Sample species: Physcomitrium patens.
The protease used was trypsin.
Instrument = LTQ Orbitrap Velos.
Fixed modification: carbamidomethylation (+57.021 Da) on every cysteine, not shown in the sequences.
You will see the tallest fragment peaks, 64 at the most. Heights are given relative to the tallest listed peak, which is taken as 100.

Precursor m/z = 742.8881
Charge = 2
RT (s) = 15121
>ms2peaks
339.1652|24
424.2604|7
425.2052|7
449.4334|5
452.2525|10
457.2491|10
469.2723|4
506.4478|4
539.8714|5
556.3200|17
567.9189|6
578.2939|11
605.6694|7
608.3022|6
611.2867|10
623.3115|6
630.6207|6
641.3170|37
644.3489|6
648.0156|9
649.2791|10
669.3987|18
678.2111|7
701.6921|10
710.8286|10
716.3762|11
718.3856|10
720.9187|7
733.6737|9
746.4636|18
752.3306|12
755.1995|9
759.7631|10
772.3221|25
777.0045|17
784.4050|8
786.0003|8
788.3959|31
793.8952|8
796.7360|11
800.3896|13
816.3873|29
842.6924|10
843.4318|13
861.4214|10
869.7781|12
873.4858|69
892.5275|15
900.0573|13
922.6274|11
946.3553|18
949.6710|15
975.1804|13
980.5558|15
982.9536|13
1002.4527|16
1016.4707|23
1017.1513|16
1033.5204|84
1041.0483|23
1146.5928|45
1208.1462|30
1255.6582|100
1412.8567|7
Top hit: [Gln->pyro-Glu]-QVQICGFLVARPN (99%)
Formula: C66H105N19O18S | Theoretical neutral mass: 1483.7606 Da | Mass error: +0.7 ppm | Intensity explained: 36% | Cleavages seen: 7 of 12 | Stretches of unproven order: Q1-Q3, G6-F7, A10-R11, P12-N13
Explained peaks: b11 1255.6582, y9 1033.5204, y8 873.4858, y10 1146.5928, b3 339.1652, y6 669.3987, y5 556.3200, b4 452.2525, y4 457.2491